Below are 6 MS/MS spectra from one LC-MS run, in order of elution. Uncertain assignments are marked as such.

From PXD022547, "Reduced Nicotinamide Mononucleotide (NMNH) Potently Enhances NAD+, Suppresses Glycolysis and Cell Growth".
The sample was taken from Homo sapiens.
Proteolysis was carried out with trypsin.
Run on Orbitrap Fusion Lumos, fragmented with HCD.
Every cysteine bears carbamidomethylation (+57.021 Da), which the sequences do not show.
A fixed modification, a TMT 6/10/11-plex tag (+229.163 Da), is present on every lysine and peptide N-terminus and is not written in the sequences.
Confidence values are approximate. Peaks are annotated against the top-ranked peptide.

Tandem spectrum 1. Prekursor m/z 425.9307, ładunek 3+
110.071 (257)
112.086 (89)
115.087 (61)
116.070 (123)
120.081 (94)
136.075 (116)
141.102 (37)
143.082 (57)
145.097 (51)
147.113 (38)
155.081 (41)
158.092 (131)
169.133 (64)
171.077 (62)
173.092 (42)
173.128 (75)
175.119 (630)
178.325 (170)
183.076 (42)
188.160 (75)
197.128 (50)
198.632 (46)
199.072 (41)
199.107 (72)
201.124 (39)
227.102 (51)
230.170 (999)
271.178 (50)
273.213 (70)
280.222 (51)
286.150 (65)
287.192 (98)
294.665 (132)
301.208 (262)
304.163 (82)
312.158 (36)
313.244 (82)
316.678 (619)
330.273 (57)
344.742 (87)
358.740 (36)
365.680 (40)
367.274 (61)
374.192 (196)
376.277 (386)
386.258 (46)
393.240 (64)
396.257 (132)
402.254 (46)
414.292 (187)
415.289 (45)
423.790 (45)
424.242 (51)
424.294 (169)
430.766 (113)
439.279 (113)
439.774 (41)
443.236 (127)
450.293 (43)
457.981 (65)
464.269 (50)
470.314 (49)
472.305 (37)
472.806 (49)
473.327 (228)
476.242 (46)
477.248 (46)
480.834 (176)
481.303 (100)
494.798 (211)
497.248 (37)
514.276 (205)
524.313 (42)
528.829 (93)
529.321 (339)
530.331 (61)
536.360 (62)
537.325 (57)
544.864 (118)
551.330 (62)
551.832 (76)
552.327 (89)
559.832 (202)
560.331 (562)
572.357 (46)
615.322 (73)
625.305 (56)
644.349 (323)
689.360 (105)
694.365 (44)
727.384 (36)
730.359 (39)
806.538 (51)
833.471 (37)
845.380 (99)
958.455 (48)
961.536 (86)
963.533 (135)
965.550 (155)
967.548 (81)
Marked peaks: y1 +R = 175.119 | y6 = 689.360 | b2(2+) +KE = 358.740 | b3(2+) +S = 402.254 | b4(2+) +G = 430.766 | b5(2+) +Q = 494.798 | b6(2+) +L = 551.330 | y1-17 = 158.092 | y2-17 = 271.178 | imm R-17 = 112.086 | cleaved tag = 230.170 | b6(2+) M+1 = 551.832
Peptide candidates:
  KESGQLR: 0.60
  KGESQLR: 0.15

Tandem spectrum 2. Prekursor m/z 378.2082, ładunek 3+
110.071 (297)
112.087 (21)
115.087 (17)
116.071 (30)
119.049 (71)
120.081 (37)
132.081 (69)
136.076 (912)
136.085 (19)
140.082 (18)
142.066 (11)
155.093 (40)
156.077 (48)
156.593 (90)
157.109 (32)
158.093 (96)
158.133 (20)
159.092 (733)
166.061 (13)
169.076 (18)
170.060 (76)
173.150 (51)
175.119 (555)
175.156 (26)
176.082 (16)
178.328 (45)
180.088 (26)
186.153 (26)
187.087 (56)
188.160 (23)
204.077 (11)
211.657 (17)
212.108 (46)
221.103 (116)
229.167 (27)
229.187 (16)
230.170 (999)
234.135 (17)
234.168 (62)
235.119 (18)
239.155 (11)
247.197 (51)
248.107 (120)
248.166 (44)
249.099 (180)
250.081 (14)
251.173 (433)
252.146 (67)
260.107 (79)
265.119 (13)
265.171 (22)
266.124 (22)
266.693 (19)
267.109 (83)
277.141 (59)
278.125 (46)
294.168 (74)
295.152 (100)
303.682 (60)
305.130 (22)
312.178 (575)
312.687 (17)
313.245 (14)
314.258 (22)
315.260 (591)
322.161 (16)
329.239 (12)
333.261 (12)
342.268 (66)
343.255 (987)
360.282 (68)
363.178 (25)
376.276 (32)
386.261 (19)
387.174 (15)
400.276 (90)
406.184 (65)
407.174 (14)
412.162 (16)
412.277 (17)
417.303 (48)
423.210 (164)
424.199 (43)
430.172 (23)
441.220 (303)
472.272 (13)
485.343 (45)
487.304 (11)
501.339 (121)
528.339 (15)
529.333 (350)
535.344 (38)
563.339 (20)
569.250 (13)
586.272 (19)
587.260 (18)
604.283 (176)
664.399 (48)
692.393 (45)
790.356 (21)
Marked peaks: no ion series assigned
Peptide candidates: none found

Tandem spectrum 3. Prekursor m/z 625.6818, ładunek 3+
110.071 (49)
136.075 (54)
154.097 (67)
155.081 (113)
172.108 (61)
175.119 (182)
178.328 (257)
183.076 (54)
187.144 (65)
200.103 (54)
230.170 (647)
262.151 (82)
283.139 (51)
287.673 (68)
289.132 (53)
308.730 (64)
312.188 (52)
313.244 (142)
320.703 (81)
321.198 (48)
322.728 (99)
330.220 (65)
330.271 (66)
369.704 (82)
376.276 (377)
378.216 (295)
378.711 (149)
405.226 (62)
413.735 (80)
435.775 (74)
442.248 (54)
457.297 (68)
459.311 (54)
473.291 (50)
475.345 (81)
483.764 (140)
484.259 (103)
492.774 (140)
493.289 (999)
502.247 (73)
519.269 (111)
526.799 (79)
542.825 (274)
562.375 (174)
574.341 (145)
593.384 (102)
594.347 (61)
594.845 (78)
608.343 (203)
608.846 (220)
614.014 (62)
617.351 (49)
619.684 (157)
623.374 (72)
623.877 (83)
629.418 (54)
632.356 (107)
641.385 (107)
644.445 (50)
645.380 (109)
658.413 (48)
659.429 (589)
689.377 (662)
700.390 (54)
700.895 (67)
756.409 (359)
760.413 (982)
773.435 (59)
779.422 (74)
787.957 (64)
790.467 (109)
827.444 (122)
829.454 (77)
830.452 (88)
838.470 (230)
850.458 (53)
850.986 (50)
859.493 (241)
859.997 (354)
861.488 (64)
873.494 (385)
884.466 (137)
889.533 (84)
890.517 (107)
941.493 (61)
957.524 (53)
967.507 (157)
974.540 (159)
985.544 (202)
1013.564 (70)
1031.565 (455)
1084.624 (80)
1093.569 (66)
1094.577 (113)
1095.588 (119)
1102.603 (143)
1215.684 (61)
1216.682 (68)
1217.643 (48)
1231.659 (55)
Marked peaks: no ion series assigned
Peptide candidates: unassigned
Seems to contain ions of: GKPEDVMPSVK, charge 3, m/z 625.37; its peaks: y1 = 376.276 | y2 = 475.345 | y3 = 562.375 | b2 = 644.445 | y4 = 659.429 | y5 = 790.467 | y6 = 889.533 | b7 = 1215.684

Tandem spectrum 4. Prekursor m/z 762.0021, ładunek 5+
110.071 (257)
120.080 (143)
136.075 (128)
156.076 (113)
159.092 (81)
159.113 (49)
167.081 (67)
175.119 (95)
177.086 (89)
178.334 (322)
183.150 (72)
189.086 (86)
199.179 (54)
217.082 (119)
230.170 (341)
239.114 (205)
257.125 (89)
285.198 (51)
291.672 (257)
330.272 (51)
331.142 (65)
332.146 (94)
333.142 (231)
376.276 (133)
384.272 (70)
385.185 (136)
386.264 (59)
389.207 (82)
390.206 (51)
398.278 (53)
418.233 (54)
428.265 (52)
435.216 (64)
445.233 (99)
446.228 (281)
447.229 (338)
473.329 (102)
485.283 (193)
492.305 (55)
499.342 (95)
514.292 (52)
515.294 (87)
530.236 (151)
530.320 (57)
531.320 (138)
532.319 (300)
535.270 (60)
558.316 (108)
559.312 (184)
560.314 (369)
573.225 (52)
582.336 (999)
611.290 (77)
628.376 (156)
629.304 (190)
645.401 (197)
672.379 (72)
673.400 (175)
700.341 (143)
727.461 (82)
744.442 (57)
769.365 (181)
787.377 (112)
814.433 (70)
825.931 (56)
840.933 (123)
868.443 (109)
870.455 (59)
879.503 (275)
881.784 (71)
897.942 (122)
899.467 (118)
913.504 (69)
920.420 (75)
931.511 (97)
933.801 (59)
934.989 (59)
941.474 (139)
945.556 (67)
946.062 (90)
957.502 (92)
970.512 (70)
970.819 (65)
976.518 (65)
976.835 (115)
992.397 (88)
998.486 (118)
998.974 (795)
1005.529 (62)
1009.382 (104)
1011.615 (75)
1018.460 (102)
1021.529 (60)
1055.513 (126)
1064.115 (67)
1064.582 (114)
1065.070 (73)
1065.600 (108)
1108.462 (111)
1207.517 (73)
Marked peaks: no ion series assigned
Peptide candidates: unassigned

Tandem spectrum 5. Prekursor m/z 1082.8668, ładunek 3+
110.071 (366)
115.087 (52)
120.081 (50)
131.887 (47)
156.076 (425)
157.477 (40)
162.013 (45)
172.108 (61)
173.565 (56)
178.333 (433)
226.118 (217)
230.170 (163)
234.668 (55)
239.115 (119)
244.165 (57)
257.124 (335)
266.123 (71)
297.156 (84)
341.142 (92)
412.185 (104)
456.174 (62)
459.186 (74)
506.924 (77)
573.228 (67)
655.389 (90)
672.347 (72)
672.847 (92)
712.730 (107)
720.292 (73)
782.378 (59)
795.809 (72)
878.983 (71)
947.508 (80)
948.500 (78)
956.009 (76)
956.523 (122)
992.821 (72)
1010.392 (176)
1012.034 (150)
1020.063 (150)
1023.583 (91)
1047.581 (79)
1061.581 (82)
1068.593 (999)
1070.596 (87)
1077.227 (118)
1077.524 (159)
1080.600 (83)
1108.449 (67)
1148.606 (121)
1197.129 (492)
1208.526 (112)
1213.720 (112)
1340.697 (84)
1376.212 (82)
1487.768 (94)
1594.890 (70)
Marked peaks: no ion series assigned
Peptide candidates: no peptide assigned

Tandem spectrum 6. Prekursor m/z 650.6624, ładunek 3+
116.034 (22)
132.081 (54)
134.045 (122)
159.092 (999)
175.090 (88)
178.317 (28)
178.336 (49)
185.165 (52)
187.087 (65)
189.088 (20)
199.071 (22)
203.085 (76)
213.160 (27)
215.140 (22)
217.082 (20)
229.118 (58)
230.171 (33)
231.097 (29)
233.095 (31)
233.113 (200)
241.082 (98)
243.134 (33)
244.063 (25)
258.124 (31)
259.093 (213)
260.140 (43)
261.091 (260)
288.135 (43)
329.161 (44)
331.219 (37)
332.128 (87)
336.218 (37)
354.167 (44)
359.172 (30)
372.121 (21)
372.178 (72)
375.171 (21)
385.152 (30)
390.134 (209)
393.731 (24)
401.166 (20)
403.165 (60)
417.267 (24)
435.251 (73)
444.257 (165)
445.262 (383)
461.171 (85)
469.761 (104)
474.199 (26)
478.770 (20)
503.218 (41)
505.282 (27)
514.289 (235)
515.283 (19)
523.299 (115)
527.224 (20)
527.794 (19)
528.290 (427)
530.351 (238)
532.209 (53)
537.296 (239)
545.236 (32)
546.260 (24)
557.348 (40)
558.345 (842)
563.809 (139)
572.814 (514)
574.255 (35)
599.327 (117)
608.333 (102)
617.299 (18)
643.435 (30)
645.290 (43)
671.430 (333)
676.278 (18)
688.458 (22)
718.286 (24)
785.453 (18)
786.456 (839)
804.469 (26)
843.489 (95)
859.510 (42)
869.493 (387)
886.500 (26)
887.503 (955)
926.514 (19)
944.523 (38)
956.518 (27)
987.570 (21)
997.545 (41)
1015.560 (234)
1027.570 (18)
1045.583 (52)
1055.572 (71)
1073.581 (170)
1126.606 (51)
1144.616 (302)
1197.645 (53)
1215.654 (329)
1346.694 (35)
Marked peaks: no ion series assigned
Peptide candidates: no reliable match